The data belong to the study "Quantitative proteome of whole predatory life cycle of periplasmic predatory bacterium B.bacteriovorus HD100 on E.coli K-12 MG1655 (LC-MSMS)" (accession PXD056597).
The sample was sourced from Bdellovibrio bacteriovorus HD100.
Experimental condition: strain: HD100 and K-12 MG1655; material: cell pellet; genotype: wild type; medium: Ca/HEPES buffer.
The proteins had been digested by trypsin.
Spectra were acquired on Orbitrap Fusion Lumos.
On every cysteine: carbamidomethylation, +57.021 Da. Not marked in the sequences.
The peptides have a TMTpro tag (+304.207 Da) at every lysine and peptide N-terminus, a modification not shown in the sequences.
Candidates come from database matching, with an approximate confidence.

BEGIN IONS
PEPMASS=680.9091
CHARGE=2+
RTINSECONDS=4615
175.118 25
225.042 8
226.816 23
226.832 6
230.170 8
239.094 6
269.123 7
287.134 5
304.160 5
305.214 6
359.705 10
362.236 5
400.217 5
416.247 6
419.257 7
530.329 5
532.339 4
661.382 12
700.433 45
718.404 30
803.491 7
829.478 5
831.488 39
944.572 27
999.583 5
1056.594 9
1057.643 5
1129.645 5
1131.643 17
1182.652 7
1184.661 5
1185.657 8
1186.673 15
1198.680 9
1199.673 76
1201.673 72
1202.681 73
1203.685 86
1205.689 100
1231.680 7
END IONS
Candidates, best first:
- GGLEGLLIER - 99%
Modified residues: only the fixed ones
Molecular formula: C54[13C]7H106N14[15N]2O18
Precursor mass error: -0.7 ppm
Explained intensity: 29%
Bonds covered: 9 of 9
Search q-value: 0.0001
Taxon: Bdellovibrio bacteriovorus
Stretches of unproven order: none
Annotated peaks: y6+ = 700.433 | b6+ = 831.488 | b5+ = 718.404 | b7+ = 944.572 | y1+ = 175.118 | b4+ = 661.382 | a6+ = 803.491 | b2+ = 419.257 | cleaved tag = 305.214 | y4+ = 530.329 | y9+ = 999.583 | y3-NH3+ = 400.217 | y2+ = 304.160 | y2-NH3+ = 287.134 | b1+ = 362.236 | y7+ = 829.478 | b3+ = 532.339